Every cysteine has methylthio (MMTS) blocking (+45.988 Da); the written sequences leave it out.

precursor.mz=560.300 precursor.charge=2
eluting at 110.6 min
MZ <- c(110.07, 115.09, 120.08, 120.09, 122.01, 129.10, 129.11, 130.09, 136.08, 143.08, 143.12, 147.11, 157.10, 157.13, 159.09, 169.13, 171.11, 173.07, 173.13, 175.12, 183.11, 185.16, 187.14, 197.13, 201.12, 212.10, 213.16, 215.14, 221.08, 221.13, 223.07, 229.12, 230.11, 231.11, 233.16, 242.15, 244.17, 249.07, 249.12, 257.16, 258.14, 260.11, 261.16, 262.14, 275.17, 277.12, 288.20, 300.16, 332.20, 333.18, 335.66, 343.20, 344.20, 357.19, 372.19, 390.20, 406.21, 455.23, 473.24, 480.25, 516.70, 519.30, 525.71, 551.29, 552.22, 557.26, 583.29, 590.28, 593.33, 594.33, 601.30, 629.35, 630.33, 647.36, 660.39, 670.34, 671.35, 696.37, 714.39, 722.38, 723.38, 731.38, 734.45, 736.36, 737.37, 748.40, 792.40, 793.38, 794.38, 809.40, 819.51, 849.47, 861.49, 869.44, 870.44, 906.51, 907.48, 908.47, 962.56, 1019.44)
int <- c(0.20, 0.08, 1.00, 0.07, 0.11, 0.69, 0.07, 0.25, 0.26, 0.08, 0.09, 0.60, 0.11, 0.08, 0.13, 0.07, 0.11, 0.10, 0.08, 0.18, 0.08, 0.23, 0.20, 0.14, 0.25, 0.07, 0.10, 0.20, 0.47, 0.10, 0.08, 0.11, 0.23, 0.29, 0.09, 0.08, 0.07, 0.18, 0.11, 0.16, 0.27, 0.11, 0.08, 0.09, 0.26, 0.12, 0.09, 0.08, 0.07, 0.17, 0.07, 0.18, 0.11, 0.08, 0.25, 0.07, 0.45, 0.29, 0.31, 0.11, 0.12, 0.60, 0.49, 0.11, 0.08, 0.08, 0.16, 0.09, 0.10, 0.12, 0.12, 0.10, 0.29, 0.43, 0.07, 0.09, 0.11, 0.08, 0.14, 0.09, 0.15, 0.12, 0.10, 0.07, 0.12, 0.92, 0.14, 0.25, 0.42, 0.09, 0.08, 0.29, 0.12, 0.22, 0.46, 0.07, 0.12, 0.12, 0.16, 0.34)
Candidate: (-17.03)-QFLTQLMQK
Match probability: 0.99
Theoretical neutral mass: 1118.5794 Da
Share of listed intensity explained: 44%
Order not fixed by the main ion series: Q1-F2
Explained peaks:
  120.08 immonium F
  748.40 y(6)
  129.10 y(1)-H2O
  519.30 y(4)
  147.11 y(1)
  406.21 y(3)
  647.36 y(5)
  473.24 b(4)
  455.23 b(4)-H2O
  630.33 y(5)-NH3
  231.11 a(2)
  258.14 y(2)-NH3
  275.17 y(2)
  130.09 y(1)-NH3
  372.19 b(3)
  343.20 int. LTQ
  583.29 b(5)-H2O
  257.16 y(2)-H2O
  714.39 b(6)
  861.49 y(7)
  731.38 y(6)-NH3
  601.30 b(5)
  551.29 prec-H2O 2+
  344.20 a(3)
  696.37 b(6)-H2O

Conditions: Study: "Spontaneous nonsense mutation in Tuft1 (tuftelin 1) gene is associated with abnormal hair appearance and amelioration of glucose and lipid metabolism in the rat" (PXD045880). The biological source of the sample is Rattus norvegicus. Sample conditions: strain: BXH6 recombinant inbred; material: liver; genotype: wild type. The digestion used trypsin. The measurements used Orbitrap Exploris 480 as the mass spectrometer and HCD for fragmentation.